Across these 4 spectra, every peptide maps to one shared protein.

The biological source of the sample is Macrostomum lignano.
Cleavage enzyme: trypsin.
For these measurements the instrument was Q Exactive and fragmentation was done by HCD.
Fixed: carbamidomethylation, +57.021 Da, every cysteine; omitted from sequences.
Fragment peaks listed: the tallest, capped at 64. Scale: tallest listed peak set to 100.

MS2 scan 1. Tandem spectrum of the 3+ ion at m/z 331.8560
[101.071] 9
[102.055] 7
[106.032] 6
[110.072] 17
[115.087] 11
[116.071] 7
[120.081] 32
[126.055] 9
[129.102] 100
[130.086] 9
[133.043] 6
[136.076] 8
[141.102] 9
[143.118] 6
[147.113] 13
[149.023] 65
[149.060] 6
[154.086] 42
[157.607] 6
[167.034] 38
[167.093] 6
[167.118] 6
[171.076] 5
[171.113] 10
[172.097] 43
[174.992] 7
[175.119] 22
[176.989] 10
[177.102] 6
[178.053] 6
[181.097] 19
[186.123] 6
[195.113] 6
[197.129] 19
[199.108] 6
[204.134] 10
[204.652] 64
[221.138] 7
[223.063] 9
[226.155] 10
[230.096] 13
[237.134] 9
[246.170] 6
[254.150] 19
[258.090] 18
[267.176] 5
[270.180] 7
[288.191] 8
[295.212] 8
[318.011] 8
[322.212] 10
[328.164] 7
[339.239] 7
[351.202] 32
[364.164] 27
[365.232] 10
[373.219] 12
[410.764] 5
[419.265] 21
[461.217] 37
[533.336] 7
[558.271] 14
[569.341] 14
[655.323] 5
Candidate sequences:
* LKPPPPCGK	near certain
Fragment assignments: 129.102 (y1-18), 130.086 (y1-17), 133.043 (C(cam) immonium), 147.113 (y1), 186.123 (y2-18), 204.134 (y2), 267.176 (b5^2+), 322.212 (b3-17), 328.164 (y6^2+), 339.239 (b3), 364.164 (y3), 419.265 (b4-17), 461.217 (y4), 558.271 (y5), 655.323 (y6)

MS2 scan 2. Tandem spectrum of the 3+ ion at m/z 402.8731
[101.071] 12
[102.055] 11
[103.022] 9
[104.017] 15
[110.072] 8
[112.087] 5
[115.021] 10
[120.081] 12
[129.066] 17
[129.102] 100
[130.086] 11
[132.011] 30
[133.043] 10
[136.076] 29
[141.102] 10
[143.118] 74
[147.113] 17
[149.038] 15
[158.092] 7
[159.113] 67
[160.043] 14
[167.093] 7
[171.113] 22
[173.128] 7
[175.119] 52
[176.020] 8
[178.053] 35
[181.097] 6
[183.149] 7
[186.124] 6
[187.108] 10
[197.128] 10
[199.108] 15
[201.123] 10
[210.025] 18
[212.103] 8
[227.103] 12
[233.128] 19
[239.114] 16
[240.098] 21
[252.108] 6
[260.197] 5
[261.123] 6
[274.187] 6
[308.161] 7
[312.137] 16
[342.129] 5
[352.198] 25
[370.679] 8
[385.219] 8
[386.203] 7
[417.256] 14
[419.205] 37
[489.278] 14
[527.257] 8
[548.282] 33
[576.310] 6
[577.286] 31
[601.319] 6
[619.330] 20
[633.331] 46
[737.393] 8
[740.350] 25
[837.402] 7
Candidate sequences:
* QQLPYCNKR	near certain
Fragment assignments: 101.071 (a1), 112.087 (R-17 immonium), 133.043 (C(cam) immonium), 136.076 (Y immonium), 158.092 (y1-17), 175.119 (y1), 239.114 (b2-18), 240.098 (b2-17), 352.198 (b3-18), 370.679 (y5^2+), 417.256 (y3), 419.205 (y6^2+), 577.286 (y4), 740.350 (y5), 837.402 (y6)

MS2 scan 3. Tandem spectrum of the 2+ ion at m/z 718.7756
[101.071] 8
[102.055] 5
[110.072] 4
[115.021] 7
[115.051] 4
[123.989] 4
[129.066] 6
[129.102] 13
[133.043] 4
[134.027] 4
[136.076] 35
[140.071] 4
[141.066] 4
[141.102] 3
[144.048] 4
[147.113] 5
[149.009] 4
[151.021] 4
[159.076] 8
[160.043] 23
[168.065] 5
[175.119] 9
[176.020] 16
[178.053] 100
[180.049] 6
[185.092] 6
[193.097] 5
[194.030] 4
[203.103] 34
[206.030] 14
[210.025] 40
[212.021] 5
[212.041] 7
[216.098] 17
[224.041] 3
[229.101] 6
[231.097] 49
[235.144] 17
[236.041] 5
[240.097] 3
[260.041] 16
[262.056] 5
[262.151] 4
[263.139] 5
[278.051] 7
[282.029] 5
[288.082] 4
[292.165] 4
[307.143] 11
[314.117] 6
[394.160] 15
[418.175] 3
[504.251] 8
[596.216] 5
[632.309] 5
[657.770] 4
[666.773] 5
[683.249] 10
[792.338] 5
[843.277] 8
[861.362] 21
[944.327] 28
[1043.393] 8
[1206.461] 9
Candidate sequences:
* TEYVTCSCECK	near certain
Fragment assignments: 102.055 (E immonium), 129.102 (y1-18), 133.043 (C(cam) immonium), 136.076 (Y immonium), 147.113 (y1), 203.103 (a2), 231.097 (b2), 307.143 (y2), 394.160 (b3), 418.175 (y3-18), 596.216 (y4), 683.249 (y5), 843.277 (y6), 944.327 (y7), 1043.393 (y8), 1206.461 (y9)

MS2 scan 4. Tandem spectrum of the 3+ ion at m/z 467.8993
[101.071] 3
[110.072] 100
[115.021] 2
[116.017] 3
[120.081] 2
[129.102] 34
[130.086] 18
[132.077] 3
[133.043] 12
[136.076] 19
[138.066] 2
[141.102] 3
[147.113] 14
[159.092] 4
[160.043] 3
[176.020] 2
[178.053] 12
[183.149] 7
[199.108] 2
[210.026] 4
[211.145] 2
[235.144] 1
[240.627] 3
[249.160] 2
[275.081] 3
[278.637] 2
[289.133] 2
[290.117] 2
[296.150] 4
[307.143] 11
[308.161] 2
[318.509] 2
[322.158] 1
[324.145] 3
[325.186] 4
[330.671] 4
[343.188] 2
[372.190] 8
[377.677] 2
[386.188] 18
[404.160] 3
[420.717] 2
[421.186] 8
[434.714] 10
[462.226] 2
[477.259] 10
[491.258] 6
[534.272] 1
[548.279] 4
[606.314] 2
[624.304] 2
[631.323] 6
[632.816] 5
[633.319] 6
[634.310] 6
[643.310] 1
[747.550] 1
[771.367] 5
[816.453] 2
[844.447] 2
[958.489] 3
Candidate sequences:
* HWRYQPINCK	near certain
Fragment assignments: 101.071 (Q immonium), 110.072 (H immonium), 129.102 (y1-18), 130.086 (y1-17), 133.043 (C(cam) immonium), 136.076 (Y immonium), 147.113 (y1), 159.092 (W immonium), 183.149 (int. PI-28), 211.145 (int. PI), 240.627 (b3^2+), 275.081 (int. NC), 289.133 (y2-18), 290.117 (y2-17), 296.150 (a2), 307.143 (y2), 322.158 (b4^2+), 324.145 (b2), 325.186 (int. PIN), 343.188 (int. WR), 377.677 (b5-17^2+), 386.188 (b5^2+), 404.160 (y3-17), 421.186 (y3), 434.714 (b6^2+), 462.226 (parent-17^3+), 491.258 (b7^2+), 534.272 (y4), 548.279 (b8^2+), 624.304 (y9-17^2+), 631.323 (y5), 632.816 (y9^2+), 633.319 (y9^2+ 13C), 634.310 (int. WRYQ), 643.310 (b4), 771.367 (b5)

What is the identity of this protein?
GON domain-containing protein (A0A1I8G1P9).